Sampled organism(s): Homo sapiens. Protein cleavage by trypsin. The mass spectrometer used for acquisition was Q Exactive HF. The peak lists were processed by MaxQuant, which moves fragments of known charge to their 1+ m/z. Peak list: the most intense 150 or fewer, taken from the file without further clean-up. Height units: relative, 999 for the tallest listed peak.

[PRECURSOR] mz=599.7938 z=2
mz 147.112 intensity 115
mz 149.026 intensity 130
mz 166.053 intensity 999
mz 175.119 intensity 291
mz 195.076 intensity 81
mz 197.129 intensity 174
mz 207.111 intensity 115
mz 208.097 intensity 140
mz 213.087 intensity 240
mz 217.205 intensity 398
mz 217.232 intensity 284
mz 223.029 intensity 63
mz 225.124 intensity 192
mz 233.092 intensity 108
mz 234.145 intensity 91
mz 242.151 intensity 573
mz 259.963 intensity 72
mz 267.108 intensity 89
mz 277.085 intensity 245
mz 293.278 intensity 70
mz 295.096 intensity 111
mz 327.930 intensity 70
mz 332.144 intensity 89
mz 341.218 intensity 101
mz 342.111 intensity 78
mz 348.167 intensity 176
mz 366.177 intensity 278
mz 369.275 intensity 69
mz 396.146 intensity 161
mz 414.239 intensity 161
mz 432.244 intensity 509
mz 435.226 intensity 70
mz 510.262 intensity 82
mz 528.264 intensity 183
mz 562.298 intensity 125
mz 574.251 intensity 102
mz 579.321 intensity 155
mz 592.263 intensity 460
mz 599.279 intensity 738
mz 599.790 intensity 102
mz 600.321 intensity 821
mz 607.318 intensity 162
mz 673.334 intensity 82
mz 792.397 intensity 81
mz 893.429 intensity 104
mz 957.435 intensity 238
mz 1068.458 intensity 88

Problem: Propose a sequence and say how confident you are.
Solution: LQVEHPVTEM[Oxidation] - 99%

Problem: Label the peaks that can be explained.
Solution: 166.05 y1, 242.15 b2, 592.26 y5, 366.18 int VEH, 277.09 y2-H2O, 957.44 y8, 225.12 b2-NH3, 528.26 y5-CH4SO, 348.17 int VEH-H2O, 197.13 int PV, 607.32 b5, 396.15 y3, 579.32 a5, 295.10 y2, 574.25 y5-H2O, 599.79 parent++, 341.22 b3, 267.11 int EH, 332.14 y3-CH4SO, 1068.46 y9-NH3

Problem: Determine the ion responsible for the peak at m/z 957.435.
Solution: The ion observed at m/z 957.435 is y8. It represents the last 8 residues (VEHPVTEM), charge 1+.

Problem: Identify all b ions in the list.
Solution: b2, b3 and b5.

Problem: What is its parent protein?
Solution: Methylcrotonoyl-CoA carboxylase subunit alpha, mitochondrial (MCCC1, Q96RQ3), residues 340 to 349.

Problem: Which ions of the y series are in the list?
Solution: y1, y2, y3, y5 and y8.